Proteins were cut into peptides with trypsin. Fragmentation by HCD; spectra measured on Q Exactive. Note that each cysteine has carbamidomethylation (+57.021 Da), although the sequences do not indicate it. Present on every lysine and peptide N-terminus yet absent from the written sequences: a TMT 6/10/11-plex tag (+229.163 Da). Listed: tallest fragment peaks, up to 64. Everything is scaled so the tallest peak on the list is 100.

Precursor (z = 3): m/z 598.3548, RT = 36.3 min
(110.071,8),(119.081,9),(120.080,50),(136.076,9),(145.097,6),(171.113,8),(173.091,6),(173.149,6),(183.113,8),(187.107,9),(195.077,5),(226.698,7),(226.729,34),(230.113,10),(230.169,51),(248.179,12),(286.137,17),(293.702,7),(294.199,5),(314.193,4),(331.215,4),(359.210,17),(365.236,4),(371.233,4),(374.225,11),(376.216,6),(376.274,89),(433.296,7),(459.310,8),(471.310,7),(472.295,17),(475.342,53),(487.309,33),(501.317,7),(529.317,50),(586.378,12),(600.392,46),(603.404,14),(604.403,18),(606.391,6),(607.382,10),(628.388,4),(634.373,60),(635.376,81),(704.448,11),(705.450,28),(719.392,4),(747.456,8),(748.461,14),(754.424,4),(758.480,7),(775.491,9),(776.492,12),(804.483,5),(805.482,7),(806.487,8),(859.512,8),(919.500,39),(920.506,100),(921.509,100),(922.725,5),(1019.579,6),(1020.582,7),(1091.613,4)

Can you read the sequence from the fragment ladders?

For precursor m/z 598.3548 and charge 3+: neutral mass 1792.043 Da.

The y ions, taken from the C-terminus, build up from water plus a proton (19.018):
y1 376.274: +357.256 = K(+229.16)
y2 475.342: +99.068 = V
y3 603.404: +128.062 = Q
y4 704.448: +101.044 = T
y5 775.491: +71.043 = A
From the last y ion to the intact peptide (MH+): 1017.56 = an unresolved gap

b-ion series, N-terminus onward, starting at 1.007 (a proton):
b2 374.225: +373.218 = possibly G + S, after taking off the terminal +229.16 (order not shown)
b3 487.309: +113.084 = L/I
b4 634.373: +147.064 = F
b5 747.456: +113.083 = L/I
b6 804.483: +57.027 = G
b7 919.500: +115.017 = D

From b 919.500, y 775.491 and the neutral mass: 99.07 = V

That gives [373.218]LFLGDVATQVK; these steps do not settle the rest. Leu and Ile weigh the same, so both are written L.

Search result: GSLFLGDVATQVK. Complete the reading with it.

- [TMT6plex]-GS: calculated 373.216, observed 373.218
Calculated mass 1792.050 Da; observed 1792.043 Da.

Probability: 99%
Fragment assignments:
mz,ion
120.080,immonium F
230.169,whole tag
286.137,int(LGD)
374.225,b2
376.274,y1
459.310,a3
475.342,y2
487.309,b3
586.378,y3-NH3
603.404,y3
634.373,b4
704.448,y4
747.456,b5
758.480,y5-NH3
775.491,y5
776.492,a6
804.483,b6
919.500,b7